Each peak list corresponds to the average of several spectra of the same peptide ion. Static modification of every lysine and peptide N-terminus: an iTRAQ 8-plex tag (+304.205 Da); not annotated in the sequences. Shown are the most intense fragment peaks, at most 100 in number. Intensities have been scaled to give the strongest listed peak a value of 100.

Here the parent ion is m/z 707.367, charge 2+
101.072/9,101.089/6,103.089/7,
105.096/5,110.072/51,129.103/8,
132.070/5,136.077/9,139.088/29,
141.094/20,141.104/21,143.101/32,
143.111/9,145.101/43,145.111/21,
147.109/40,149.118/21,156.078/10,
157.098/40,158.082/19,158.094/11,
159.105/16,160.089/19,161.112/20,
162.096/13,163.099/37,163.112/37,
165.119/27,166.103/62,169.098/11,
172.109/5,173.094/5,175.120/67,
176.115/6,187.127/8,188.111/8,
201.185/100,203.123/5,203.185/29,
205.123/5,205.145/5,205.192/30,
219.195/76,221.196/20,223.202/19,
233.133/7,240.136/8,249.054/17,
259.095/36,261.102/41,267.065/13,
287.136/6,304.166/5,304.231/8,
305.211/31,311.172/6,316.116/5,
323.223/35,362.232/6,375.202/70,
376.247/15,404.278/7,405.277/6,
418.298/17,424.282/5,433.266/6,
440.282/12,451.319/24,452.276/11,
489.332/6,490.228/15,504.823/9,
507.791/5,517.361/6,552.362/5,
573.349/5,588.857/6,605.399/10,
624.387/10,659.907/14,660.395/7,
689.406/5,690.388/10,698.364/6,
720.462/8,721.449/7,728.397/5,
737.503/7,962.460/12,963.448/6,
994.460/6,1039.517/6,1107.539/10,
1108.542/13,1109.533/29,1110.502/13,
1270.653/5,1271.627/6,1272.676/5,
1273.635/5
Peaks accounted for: y1 +R 175.120; y2 +E 304.166; y3 +A 375.202; y4 +N[Deamidated] 490.228; y10 962.460; y1-NH3 158.094; y2-NH3 287.136; parent-H2O²⁺ 698.364; cleaved tag 305.211; y10 iso1 963.448
Potential peptides:
1. FGGTSVAN[Deamidated]AER (high)
Modified residues: deamidation on N8 | Formula: C53[13C]7H96N17[15N]O21 | Monoisotopic mass: 1412.7203 Da | Share of listed intensity explained: 13% | Bond coverage: 5 of 10 | Protein match: Bifunctional aspartokinase/homoserine dehydrogenase 1 (thrA, P00561) | Order taken from the database: G2-A7

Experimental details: Sample organism: Escherichia coli. The technique used to fragment the peptides was HCD.